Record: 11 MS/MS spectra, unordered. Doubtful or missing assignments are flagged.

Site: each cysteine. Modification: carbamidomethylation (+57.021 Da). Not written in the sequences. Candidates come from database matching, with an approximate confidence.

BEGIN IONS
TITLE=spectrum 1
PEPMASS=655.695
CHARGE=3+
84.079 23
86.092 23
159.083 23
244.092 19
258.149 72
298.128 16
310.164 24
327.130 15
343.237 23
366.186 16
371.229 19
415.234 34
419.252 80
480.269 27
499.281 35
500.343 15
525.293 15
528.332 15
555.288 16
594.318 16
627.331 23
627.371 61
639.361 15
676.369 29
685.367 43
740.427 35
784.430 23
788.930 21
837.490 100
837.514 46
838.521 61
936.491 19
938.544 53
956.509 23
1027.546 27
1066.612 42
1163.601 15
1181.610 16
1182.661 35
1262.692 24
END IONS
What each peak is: 837.490 (y7), 419.252 (y7++), 258.149 (b3), 938.544 (y8), 685.367 (b6), 1066.612 (y10), 499.281 (b5), 740.427 (y6), 415.234 (PLFG internal), 1262.692 (y12-H2O), 343.237 (a4), 784.430 (b7), 244.092 (DGA internal), 371.229 (b4), 1181.610 (y11), 1163.601 (y11-H2O), 525.293 (y10-NH3++)
Top candidate: SGLIQWVDGATPLFGLYK
Conf.: near certain
Modifications: none
Theoretical neutral mass: 1964.0407 Da
Intensity explained: 52%

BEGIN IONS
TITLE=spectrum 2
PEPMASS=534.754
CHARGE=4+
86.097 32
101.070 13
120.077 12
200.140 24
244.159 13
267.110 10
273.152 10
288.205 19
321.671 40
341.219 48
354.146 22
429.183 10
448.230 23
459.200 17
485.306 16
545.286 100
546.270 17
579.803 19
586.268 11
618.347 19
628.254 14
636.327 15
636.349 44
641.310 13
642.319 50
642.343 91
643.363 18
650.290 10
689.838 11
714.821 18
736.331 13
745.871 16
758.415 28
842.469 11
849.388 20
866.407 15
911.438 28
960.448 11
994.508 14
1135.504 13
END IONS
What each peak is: 545.286 (y4), 642.343 (y5), 321.671 (y5++), 86.097 (immonium L/I), 911.438 (y8), 448.230 (y3), 288.205 (y2), 745.871 (y13++), 101.070 (immonium Q), 273.152 (y4++)
Top candidate: SSGQSAQLLSHEPGDPPCLR
Conf.: very likely
Modifications: only the fixed ones
Theoretical neutral mass: 2135.0066 Da
Intensity explained: 40%

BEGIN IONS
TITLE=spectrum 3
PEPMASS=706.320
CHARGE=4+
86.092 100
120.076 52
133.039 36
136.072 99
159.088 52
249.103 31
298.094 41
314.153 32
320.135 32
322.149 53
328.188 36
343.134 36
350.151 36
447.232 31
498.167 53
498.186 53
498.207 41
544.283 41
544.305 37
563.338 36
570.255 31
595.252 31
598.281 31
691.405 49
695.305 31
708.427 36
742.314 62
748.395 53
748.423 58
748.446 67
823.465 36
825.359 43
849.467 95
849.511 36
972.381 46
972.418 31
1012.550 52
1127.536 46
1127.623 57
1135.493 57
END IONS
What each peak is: 849.467 (y7), 742.314 (b6), 748.423 (y6), 498.186 (b4), 1012.550 (y8), 691.405 (y5), 972.381 (b8), 1127.536 (y9), 825.359 (b7-H2O), 298.094 (b2), 563.338 (y4)
Top candidate: HCAEPFTEYWTCIDYTGQQLFR
Conf.: very likely
Modifications: only the fixed ones
Theoretical neutral mass: 2821.2265 Da
Intensity explained: 31%

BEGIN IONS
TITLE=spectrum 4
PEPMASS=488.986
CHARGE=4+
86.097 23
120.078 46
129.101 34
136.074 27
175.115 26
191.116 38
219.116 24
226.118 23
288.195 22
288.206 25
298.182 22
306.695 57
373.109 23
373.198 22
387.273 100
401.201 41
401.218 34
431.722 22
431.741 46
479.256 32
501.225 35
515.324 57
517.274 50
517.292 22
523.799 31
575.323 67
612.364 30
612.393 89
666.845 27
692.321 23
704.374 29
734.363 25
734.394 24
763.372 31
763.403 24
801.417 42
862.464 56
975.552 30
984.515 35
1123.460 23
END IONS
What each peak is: 387.273 (y3), 612.393 (y5), 515.324 (y4), 306.695 (y5++), 120.078 (immonium F), 191.116 (a2), 984.515 (y8), 136.074 (immonium Y), 666.845 (y11++), 175.115 (y1), 288.206 (y2), 219.116 (b2), 86.097 (immonium L/I), 298.182 (y5-NH3++)
Top candidate: FATDGEGYKPCDPQVIR
Conf.: very likely
Modifications: only the fixed ones
Theoretical neutral mass: 1951.9098 Da
Intensity explained: 42%

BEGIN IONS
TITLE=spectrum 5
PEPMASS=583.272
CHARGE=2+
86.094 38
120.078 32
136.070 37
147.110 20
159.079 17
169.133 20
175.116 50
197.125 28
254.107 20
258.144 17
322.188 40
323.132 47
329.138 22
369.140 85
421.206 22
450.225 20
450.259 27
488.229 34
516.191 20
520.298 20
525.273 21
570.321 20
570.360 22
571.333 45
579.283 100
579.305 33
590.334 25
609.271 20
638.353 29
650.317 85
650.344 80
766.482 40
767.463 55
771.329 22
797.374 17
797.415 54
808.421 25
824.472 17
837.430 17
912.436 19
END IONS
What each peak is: 579.283 (y4), 369.140 (b4), 650.317 (y5), 175.116 (y1), 322.188 (y2), 120.078 (immonium F), 254.107 (b3), 912.436 (y7), 797.374 (y6)
Top candidate: (pyro)-QAADFAEQFR
Conf.: near certain
Modifications: cyclisation to pyroglutamate on the N-terminus
Theoretical neutral mass: 1164.5200 Da
Intensity explained: 33%

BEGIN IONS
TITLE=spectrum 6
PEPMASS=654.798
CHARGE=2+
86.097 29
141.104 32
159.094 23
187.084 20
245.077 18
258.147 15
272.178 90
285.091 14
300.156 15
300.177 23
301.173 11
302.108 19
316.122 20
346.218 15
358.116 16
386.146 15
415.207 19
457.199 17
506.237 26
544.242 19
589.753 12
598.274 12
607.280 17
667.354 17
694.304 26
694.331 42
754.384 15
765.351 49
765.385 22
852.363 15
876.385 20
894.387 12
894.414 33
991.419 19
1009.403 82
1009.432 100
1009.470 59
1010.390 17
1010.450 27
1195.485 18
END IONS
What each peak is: 1009.432 (y9), 272.178 (a2), 765.351 (y7), 694.331 (y6), 86.097 (immonium L/I), 506.237 (y4), 159.094 (immonium W), 300.177 (b2), 876.385 (y8-H2O), 544.242 (b4), 991.419 (y9-H2O), 245.077 (DE internal), 1195.485 (y10), 607.280 (y5), 258.147 (y2-NH3), 589.753 (y10-NH3++), 894.387 (y8)
Top candidate: LWDEASTCAQK
Conf.: near certain
Modifications: only the fixed ones
Theoretical neutral mass: 1307.5816 Da
Intensity explained: 50%

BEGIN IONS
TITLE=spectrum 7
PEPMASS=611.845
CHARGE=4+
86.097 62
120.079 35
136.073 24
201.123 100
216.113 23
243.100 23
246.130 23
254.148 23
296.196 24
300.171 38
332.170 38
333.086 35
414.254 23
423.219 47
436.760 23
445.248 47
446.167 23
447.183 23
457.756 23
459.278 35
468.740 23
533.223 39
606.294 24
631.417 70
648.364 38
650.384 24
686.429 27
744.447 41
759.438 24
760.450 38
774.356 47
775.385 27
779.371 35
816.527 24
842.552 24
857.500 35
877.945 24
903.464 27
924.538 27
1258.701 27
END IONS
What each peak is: 201.123 (a2), 86.097 (immonium L/I), 423.219 (b4), 760.450 (y6), 857.500 (y7), 457.756 (y8++)
Top candidate: DLPPSVHLLTLASWGPEMVLLR
Conf.: toss-up

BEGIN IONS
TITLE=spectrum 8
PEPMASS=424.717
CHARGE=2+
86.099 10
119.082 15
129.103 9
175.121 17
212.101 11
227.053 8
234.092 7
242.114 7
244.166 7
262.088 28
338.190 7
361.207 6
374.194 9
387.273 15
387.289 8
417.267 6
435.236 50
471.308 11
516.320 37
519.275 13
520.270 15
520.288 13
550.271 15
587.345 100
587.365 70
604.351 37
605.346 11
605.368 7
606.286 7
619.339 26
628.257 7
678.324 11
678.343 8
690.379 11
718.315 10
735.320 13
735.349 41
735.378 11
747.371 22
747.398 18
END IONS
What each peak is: 587.345 (y5), 516.320 (y4), 262.088 (b2), 747.371 (y6), 175.121 (y1), 387.273 (y3), 86.099 (immonium L/I), 374.194 (y6++), 234.092 (a2)
Top candidate: TCAELVR
Conf.: very likely
Alternatives: LGQDPYR - long shot
More than one sequence is compatible with the scan.
Modifications: only the fixed ones
Theoretical neutral mass: 847.4222 Da
Intensity explained: 33%

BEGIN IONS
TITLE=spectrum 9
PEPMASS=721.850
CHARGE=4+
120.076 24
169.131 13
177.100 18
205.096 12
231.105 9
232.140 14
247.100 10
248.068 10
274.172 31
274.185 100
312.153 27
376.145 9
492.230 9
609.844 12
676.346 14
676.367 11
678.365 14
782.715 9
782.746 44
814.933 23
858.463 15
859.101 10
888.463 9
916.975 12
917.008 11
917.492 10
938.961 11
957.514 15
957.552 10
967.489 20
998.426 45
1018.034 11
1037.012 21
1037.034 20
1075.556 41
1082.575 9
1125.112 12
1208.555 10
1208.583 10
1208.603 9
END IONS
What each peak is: 274.185 (y2), 814.933 (y14++), 967.489 (y17++), 678.365 (y12++), 916.975 (y16++), 609.844 (y11++), 1018.034 (y18++), 888.463 (y15++), 782.715 (y21+++)
Top candidate: GSSCFPVDTTGFCLHSAIYAARPDVR
Conf.: very likely
Modifications: only the fixed ones
Theoretical neutral mass: 2883.3432 Da
Intensity explained: 29%

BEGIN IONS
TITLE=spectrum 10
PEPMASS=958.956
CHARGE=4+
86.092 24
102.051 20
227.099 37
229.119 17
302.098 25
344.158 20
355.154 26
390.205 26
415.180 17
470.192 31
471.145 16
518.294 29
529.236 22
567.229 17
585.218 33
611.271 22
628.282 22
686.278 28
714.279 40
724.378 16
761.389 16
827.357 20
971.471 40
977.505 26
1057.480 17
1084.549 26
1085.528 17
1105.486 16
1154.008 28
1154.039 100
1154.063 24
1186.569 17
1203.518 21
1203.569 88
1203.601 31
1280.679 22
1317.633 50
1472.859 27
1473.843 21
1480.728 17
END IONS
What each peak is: 1203.569 (y10), 585.218 (PEQDD internal), 470.192 (PEQD internal), 518.294 (y4), 1154.008 (y19++), 390.205 (y3), 302.098 (b3), 611.271 (b6-NH3), 529.236 (b5), 628.282 (b6), 1203.518 (y20++), 415.180 (b4), 1105.486 (y18++), 761.389 (y6)
Top candidate: DGELNVLDDILTEVPEQDDELYNPESEQDKNEK
Conf.: very likely
Modifications: none
Theoretical neutral mass: 3831.7334 Da
Intensity explained: 35%

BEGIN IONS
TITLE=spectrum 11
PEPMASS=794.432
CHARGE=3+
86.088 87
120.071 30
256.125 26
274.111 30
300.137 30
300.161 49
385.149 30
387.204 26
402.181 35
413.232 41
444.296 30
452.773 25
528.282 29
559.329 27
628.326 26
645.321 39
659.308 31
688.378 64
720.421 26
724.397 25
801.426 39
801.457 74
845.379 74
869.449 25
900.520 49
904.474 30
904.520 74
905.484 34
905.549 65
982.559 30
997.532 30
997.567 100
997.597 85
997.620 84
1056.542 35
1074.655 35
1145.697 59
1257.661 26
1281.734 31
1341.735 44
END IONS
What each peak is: 997.567 (y9), 801.457 (y7), 688.378 (y6), 900.520 (y8), 300.161 (b3), 1341.735 (y12), 413.232 (b4), 402.181 (LQC internal), 444.296 (y4), 559.329 (y5)
Top candidate: GEILLQCLLENTPVLEDVLGR
Conf.: very likely
Modifications: only the fixed ones
Theoretical neutral mass: 2380.2672 Da
Intensity explained: 30%

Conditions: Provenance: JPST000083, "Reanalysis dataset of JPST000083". Sample species: Homo sapiens. The digestion used trypsin. Tandem mass spectra were obtained on TripleTOF 5600.